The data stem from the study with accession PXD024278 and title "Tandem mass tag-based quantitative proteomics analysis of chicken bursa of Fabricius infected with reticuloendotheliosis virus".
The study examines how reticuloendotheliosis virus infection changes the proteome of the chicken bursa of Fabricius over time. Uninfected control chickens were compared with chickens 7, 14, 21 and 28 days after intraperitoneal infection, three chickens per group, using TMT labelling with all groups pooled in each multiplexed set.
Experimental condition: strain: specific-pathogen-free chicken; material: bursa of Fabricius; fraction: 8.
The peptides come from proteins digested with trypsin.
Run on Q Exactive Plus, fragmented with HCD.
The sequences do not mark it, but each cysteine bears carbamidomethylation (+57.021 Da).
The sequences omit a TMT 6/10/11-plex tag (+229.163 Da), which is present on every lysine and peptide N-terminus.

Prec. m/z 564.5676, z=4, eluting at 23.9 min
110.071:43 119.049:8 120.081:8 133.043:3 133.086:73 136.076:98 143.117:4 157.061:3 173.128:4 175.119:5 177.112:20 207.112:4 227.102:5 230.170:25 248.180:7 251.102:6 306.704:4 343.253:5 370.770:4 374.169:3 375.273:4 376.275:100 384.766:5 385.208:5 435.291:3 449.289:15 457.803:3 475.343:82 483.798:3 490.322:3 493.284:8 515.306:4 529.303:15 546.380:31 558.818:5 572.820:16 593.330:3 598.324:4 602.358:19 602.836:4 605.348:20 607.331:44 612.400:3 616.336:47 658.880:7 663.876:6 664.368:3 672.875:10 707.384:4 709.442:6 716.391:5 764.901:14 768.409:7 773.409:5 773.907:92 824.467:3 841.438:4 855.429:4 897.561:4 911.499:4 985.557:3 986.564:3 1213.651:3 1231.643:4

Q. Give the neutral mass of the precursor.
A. Mass (neutral) 2254.241 Da, computed as (m/z − 1.00728) × 4.

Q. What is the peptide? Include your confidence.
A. RVIGIECSSISDYAVK (0.99)

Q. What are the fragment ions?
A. 133.04 -> C(cam) immonium, 136.08 -> Y immonium, 230.17 -> cleaved tag, 376.28 -> y1, 384.77 -> b5++, 449.29 -> b6++, 475.34 -> y2, 529.30 -> b7++, 546.38 -> y3, 572.82 -> b8++, 607.33 -> b9-H2O++, 616.34 -> b9++, 663.88 -> b10-H2O++, 664.37 -> b10-NH3++, 672.88 -> b10++, 707.38 -> b11-H2O++, 709.44 -> y4, 716.39 -> b11++, 764.90 -> b12-H2O++, 773.91 -> b12++, 824.47 -> y5, 855.43 -> b13++, 897.56 -> b6, 911.50 -> y6, 1213.65 -> b9-H2O

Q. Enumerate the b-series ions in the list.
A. b5, b6, b7, b8, b9, b10, b11, b12 and b13.